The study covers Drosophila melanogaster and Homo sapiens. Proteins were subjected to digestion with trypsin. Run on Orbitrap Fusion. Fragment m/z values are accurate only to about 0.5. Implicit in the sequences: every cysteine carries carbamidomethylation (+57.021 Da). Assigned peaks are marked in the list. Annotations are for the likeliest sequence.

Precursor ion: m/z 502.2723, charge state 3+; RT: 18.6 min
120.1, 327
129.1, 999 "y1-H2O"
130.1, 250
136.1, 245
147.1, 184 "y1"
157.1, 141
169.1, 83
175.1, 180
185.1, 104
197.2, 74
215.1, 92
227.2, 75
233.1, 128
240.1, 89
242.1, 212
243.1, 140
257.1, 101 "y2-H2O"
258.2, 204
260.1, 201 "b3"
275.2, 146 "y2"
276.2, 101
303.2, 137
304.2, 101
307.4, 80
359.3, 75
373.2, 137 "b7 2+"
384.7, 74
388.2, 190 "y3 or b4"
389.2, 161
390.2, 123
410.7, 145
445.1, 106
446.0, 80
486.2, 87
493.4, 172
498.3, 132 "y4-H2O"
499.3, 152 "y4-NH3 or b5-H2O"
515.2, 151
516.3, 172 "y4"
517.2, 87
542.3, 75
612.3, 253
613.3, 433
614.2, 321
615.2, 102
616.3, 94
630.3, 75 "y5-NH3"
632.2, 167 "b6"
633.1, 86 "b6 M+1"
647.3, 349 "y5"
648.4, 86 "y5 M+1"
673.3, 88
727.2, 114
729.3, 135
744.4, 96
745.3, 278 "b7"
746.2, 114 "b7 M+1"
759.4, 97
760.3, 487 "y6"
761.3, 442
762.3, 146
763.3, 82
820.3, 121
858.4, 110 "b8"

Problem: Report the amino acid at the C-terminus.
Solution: K, lysine.

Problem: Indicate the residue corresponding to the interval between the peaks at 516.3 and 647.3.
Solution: Here the gap is 131.0, a match for methionine (M) with its residue mass of 131.0.

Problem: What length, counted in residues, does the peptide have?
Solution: Length: 13 residues.

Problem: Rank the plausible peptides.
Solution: TSAKEDLLMQIQK
Certainty: near certain

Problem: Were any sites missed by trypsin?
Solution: Yes; the enzyme missed 1, after K4.